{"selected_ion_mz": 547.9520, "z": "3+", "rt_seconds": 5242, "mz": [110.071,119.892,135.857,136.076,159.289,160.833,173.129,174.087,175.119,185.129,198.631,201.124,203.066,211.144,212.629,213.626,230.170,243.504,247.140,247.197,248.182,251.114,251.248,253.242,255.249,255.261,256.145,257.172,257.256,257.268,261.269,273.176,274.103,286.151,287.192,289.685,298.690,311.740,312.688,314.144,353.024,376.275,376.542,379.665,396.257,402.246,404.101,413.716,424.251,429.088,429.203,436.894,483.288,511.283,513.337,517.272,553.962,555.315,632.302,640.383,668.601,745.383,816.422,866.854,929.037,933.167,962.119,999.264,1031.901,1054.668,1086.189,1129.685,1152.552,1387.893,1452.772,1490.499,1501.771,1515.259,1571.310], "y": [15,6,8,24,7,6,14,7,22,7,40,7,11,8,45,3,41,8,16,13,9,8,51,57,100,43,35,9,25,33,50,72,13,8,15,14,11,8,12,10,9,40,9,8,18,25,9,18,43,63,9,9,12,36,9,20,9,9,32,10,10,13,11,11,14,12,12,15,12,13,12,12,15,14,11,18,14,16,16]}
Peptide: (+229.16)-GHSLSDALDDVQR
Estimated probability: 0.99
Calculated monoisotopic mass: 1640.8321 Da; Precursor error: +1.3 ppm; Protein's organism: Cyprinodon variegatus; Observed mass: 1640.834 Da; Order not shown by the fragments: S5-D6, V11-Q12
Fragment assignments:
b2^2+: 212.629
b2: 424.251
cleaved tag: 230.170
b3: 511.283
b3^2+: 256.145
y5: 632.302
y3: 402.246
y1: 175.119
y4: 517.272
b6^2+: 413.716
a2: 396.257
b3-H2O^2+: 247.140
H immonium: 110.071
b1: 287.192
y6: 745.383
int. SDA: 274.103
a3: 483.288
b4^2+: 312.688
y7: 816.422
y2-NH3: 286.151

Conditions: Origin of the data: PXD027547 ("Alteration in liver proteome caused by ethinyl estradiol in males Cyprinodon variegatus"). organism=Cyprinodon variegatus. Experimental condition: run type: fraction series; material: liver; sex: male; TMT mix: 5 ethinyl estradiol 100 ng/L pools and 5 solvent control (DMSO) pools; time: 7 days exposure. Proteins were proteolysed with trypsin. Run on LTQ Orbitrap Elite.